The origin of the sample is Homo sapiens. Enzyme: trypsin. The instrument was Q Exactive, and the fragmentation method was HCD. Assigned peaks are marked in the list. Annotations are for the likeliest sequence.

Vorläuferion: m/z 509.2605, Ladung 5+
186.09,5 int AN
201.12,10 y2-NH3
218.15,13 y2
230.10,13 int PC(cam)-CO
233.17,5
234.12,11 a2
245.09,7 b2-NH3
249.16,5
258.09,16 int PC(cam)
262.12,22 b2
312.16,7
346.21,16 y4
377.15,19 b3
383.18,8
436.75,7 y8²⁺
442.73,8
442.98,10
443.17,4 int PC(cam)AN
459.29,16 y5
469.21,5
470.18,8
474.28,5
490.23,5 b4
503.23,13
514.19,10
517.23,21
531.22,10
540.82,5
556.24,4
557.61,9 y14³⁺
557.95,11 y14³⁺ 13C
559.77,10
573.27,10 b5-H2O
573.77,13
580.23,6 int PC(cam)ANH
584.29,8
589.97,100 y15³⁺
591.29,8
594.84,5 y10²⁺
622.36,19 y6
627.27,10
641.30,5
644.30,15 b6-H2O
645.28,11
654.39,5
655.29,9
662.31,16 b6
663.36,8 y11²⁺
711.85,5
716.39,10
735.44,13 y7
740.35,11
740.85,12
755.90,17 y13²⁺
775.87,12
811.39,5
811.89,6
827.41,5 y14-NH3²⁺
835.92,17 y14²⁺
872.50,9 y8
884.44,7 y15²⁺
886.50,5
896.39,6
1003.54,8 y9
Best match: NFDLTAIPC(cam)ANHK(cam)MHLYLGAAK (weak); NFDLTAIPC(cam)ANH(cam)KMHLYLGAAK (very weak)
The fragments leave the site open.
Species: Homo sapiens